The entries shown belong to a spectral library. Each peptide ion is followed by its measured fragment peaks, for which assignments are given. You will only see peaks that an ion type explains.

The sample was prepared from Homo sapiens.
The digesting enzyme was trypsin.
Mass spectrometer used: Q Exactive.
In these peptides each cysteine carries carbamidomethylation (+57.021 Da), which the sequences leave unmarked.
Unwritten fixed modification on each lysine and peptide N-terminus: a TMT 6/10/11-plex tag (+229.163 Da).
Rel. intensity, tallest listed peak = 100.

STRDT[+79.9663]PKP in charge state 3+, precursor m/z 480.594
112.087: 12 Imm-R-NH3
116.071: 19 y1
230.170: 100 whole tag
287.678: 16 b3++
289.207: 5 a1
317.202: 8 b1
345.192: 23 b4++
386.711: 57 b5-H3PO4++
390.254: 6 a2
418.249: 9 b2
435.237: 7 b6-H3PO4++
447.934: 8 prec-H3PO4+++
455.317: 18 y2-H2O
473.329: 24 y2
557.326: 6 b3-NH3
570.381: 24 y3
672.351: 10 b4-NH3
869.466: 6 b6-H3PO4
Estimated probability: 99%